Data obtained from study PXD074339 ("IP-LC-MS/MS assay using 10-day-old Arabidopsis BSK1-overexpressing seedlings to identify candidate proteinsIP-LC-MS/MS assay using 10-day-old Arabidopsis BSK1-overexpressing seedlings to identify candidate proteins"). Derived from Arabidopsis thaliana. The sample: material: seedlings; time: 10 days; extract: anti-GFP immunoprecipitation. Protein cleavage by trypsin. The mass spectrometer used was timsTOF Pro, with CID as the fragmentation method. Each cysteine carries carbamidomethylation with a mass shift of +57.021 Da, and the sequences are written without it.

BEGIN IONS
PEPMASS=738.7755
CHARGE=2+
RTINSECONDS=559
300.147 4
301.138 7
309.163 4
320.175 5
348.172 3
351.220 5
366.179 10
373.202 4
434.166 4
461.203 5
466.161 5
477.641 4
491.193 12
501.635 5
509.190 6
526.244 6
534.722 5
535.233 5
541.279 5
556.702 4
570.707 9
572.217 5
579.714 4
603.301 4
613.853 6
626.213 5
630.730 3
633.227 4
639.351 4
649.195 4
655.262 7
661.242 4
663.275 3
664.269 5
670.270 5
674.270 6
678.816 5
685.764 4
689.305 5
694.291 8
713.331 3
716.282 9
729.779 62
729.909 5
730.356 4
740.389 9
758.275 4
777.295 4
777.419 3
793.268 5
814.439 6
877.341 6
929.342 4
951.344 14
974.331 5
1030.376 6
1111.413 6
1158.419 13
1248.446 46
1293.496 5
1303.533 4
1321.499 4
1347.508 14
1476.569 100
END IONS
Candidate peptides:
1. EVHCHCYGDYH: 99%
PTMs: only the fixed ones; Calculated mass: 1475.5347 Da; Matched intensity: 38%; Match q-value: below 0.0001; Measured neutral mass: 1475.536 Da
Assignments: parent-18^2 (729.779); y9 (1248.446); y10 (1347.508); y7 (951.344); b9 (1158.419); y4 (491.193); b3 (366.179); b9-18^2 (570.707); y10^2 (674.270); b10^2 (661.242); y3 (434.166); b10 (1321.499); b9^2 (579.714); b5 (663.275); b3-18 (348.172)